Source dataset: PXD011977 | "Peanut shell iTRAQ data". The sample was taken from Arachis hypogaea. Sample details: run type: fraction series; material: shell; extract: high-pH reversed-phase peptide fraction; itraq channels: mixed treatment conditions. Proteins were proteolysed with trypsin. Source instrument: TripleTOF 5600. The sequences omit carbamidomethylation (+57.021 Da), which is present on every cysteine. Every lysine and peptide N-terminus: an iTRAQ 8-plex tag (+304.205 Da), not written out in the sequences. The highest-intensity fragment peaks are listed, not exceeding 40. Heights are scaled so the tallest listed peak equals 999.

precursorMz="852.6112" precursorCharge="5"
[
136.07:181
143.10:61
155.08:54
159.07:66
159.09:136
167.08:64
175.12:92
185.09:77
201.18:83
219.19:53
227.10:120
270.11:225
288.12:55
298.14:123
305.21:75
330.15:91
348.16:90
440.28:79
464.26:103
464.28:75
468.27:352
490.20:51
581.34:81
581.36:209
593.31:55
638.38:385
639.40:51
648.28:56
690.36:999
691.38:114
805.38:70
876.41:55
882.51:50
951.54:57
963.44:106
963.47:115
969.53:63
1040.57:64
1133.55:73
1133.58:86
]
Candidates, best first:
1) YLGPFSAQTPSYLTGEFPGDYGWDTAGLSADPEAFAR (prob. 90%)
Modifications: only the fixed ones; Calculated mass: 4258.0114 Da; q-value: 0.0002; Residues whose order the peaks leave open: P4-F5, Q8-A26, G27-L28, A34-A36
Assignments: 136.07 = imm. Y, 155.08 = int. GP, 159.07 = int. SA, 159.09 = imm. W, 167.08 = int. PS-H2O, 175.12 = y1, 185.09 = int. PS, 227.10 = int. PE, 270.11 = int. PGD, 288.12 = int. TGE, 298.14 = int. PEA, 305.21 = tag ion, 330.15 = int. PSY-H2O, 348.16 = int. PSY, 440.28 = a1, 464.26 = y4, 468.27 = b1, 581.36 = b2, 593.31 = y5, 638.38 = b3, 690.36 = y6, 805.38 = y7, 876.41 = y8, 882.51 = b5, 963.44 = y9, 969.53 = b6, 1040.57 = b7, 1133.55 = y11